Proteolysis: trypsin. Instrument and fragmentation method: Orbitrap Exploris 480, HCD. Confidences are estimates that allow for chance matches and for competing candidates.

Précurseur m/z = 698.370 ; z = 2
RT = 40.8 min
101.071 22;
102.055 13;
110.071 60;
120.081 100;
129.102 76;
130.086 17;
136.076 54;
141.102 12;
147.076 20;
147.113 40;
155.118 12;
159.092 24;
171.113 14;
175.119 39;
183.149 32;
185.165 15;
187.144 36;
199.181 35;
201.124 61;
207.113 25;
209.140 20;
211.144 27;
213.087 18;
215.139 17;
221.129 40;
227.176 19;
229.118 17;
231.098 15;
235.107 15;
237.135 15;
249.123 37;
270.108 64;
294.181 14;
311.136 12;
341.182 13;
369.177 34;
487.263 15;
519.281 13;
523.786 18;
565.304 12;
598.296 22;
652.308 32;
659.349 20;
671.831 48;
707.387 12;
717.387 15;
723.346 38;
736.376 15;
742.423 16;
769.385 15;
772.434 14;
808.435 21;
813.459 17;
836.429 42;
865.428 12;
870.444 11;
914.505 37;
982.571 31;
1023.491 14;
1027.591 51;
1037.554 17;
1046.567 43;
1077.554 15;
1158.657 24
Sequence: TFTPIIAGVSSM(ox)R [99%]
Modified residues: oxidation on M12
Explained intensity: 27%
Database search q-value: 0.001
Order not shown by the fragments: T1-F2, P4-I5, G8-M12
Interpreted peaks:
y1 175.12
y6 652.31
y7 723.35
y8 836.43
y10 1046.57
y10^2+ 523.79
b2 249.12
y7-CH4SO 659.35
y8-CH4SO 772.43
y10-CH4SO 982.57
y11-H2O^2+ 565.30
a2 221.13
imm. F 120.08